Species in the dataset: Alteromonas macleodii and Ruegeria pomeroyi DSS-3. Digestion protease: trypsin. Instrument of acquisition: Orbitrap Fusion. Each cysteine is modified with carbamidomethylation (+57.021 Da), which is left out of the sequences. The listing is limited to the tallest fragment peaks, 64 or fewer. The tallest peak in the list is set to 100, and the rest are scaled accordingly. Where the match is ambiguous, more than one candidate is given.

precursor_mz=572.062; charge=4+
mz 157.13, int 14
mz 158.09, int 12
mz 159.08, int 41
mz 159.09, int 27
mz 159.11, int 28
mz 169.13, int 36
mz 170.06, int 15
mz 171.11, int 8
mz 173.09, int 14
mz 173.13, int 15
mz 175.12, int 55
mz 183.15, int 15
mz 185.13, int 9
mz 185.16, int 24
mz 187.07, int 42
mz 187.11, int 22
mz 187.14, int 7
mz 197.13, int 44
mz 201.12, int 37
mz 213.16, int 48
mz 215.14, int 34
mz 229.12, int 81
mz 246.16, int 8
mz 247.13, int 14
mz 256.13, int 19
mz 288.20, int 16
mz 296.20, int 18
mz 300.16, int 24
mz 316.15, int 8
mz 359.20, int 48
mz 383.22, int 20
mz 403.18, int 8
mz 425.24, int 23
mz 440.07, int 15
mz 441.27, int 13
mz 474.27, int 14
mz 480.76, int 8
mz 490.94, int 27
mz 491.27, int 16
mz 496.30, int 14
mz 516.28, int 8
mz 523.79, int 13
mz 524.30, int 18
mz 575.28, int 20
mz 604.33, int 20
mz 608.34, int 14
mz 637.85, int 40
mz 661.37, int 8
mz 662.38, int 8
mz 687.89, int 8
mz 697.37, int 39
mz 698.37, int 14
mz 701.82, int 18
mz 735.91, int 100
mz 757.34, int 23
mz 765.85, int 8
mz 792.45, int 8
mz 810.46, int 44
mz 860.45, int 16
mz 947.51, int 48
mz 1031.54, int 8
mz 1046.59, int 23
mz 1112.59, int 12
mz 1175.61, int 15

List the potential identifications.
DAISSVELPVVEVHLSNIHAR
Conf.: very strong, 99%
Alternatives: -

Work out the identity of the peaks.
158.09 y1-NH3+ | 159.08 a2+ | 175.12 y1+ | 187.07 b2+ | 246.16 y2+ | 296.20 internal PVV | 300.16 b3+ | 316.15 internal SVE | 383.22 y3+ | 403.18 internal SSVE | 425.24 internal PVVE | 474.27 y8++ | 490.94 y13+++ | 496.30 y4+ | 523.79 y9++ | 637.85 y11++ | 697.37 y6+ | 735.91 y13++ | 792.45 y14++ | 810.46 y7+ | 947.51 y8+ | 1046.59 y9+ | 1175.61 y10+

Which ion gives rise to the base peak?
Peak m/z 735.91 -> y13++: the last 13 residues (PVVEVHLSNIHAR), charge 2+.

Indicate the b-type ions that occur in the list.
b2 and b3.

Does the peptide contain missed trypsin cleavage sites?
Zero.

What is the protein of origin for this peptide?
3-dehydroquinate dehydratase (aroQ, Q5LRZ7, Ruegeria pomeroyi), residues 87 to 107.